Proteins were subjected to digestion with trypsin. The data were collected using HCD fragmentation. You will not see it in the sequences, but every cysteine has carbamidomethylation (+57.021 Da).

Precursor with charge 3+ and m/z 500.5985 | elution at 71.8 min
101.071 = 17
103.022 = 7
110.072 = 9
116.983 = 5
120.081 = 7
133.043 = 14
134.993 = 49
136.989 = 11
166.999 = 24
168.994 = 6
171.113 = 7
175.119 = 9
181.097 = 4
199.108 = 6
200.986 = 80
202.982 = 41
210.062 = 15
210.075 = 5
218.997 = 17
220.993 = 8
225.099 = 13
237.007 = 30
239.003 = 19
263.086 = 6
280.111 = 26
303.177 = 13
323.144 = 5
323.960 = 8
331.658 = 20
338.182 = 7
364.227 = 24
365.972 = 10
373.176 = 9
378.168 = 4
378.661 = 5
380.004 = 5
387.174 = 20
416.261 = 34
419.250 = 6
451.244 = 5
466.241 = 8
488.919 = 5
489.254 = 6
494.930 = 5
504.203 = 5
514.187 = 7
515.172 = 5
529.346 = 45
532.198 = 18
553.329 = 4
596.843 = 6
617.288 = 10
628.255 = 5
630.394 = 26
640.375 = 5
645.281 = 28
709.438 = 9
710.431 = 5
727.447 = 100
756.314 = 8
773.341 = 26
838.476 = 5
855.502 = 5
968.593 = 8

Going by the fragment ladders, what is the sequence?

The precursor, m/z 500.5985 with charge state 3+, has neutral mass 1498.774 Da.

y series (read from the C-terminus; start 19.018, water plus a proton):
y1 175.119: +156.101 = R
y2 303.177: +128.058 = Q
y3 416.261: +113.084 = L/I
y4 529.346: +113.085 = L/I
y5 630.394: +101.048 = T
y6 727.447: +97.053 = P
y7 855.502: +128.055 = Q
y8 968.593: +113.091 = L/I
Subtracting the last y ion from MH+: 531.19 = residues not identified by this step

Reading from the N-terminal end, the b series starts at a proton (1.007):
b(n) 532.198: +531.191 = residues not identified by this step
b(n) 645.281: +113.083 = L/I
b(n) 773.341: +128.060 = Q

That gives [531.191 Da]LQPTLLQR; these steps do not settle the rest. L is written for L/I.

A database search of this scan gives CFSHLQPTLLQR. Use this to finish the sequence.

The gap of 531.191 is C[+57.0215]FSH, calculated 531.190.
Whole peptide: calculated 1498.771 Da, measured 1498.774.

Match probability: 99%
What each peak is:
* 175.119 = y1
* 303.177 = y2
* 416.261 = y3
* 529.346 = y4
* 630.394 = y5
* 727.447 = y6
* 364.227 = y6 2+
* 855.502 = y7
* 968.593 = y8
* 553.329 = y9 2+
* 596.843 = y10 2+
* 532.198 = b4
* 645.281 = b5
* 323.144 = b5 2+
* 773.341 = b6
* 387.174 = b6 2+
* 709.438 = y6-H2O
* 838.476 = y7-NH3
* 419.250 = y7-H2O 2+
* 514.187 = b4-H2O
* 756.314 = b6-NH3
* 378.168 = b6-H2O 2+
* 378.661 = b6-NH3 2+
* 133.043 = a1
* 280.111 = a2
* 504.203 = a4
* 617.288 = a5
* 171.113 = int(PT-CO)
* 181.097 = int(PT-H2O)
* 199.108 = int(PT)
* 225.099 = int(SH)
* 338.182 = int(SHL)
* 466.241 = int(SHLQ)
* 101.071 = immonium Q
* 110.072 = immonium H
* 120.081 = immonium F